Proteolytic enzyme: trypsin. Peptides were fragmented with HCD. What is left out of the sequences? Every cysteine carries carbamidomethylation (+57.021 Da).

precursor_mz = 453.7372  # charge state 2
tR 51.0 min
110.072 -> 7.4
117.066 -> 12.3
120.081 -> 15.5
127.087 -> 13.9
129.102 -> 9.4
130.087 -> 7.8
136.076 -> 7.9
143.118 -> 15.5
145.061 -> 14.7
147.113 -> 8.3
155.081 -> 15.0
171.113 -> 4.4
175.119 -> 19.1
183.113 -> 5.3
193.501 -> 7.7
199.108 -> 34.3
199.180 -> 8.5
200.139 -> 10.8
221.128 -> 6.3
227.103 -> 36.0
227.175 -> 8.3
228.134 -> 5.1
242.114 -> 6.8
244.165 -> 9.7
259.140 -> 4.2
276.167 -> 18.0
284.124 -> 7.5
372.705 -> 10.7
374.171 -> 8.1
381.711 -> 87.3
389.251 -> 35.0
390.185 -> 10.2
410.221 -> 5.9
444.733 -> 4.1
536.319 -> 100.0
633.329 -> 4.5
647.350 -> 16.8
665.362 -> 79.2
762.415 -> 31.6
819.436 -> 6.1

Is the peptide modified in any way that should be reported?
No, nothing to report.

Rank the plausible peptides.
1) SGPEFITR 0.99

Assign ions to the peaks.
| m/z | ion |
|---|---|
| 117.07 | a2 |
| 120.08 | imm(F) |
| 127.09 | int. GP-CO |
| 145.06 | b2 |
| 155.08 | int. GP |
| 175.12 | y1 |
| 199.11 | int. PE-CO |
| 227.10 | int. PE |
| 242.11 | b3 |
| 259.14 | y2-NH3 |
| 276.17 | y2 |
| 284.12 | int. GPE |
| 372.71 | y6-H2O++ |
| 374.17 | int. PEF |
| 381.71 | y6++ |
| 389.25 | y3 |
| 410.22 | y7++ |
| 444.73 | prec-H2O++ |
| 536.32 | y4 |
| 647.35 | y5-H2O |
| 665.36 | y5 |
| 762.42 | y6 |
| 819.44 | y7 |

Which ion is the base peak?
The ion y4 accounts for m/z 536.319: the last 4 residues (FITR), charge 1+.